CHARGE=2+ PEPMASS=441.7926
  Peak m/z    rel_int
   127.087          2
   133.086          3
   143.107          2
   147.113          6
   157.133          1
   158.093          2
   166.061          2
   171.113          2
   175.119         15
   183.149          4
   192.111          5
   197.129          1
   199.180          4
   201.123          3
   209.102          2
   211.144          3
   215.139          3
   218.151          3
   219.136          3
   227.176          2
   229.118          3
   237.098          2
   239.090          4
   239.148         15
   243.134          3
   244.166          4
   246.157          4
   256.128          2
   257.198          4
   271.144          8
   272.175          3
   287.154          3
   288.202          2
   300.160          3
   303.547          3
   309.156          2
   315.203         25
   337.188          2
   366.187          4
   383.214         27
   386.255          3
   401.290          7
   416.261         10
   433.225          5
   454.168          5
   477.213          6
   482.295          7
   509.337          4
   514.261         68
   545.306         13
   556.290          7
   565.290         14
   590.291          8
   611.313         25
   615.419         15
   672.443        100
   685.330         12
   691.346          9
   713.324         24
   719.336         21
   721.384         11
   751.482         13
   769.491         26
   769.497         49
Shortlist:
#1 LPGTLLLR [secure]
Formula: C41H75N11O10
Intensity explained: 30%
Bonds covered: 6 of 7
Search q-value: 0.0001
Source protein: Uncharacterized protein (CHLRE_01g044400v5, A8HMW1)
Organism: Chlamydomonas reinhardtii
Precursor neutral mass: 881.571 Da
Ion assignments: 175.119 is y(1)+; 288.202 is y(2)+; 401.290 is y(3)+; 615.419 is y(5)+; 672.443 is y(6)+; 769.491 is y(7)+; 211.144 is b(2)+; 482.295 is b(5)+; 158.093 is y(1)-NH3+; 751.482 is y(7)-H2O+; 183.149 is a(2)+; 256.128 is int. PGT

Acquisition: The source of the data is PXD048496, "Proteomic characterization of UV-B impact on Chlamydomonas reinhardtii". Species: Chlamydomonas reinhardtii. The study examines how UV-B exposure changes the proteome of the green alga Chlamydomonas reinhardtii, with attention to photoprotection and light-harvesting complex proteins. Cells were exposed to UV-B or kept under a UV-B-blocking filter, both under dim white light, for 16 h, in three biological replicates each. Cells disrupted with glass beads; membrane-enriched pellet solubilized in SDS/Laemmli, stacked in NuPAGE gel, in-gel trypsin digestion; nanoLC-MS/MS on a C18 column with 120-min gradient, Q Exactive HF, label-free. Sample details: material: cells, membrane-enriched pellet; treatment: control (UV-B blocked); time: 16 h; medium: High Salt Medium. The sample was digested using trypsin. The data come from Q Exactive HF.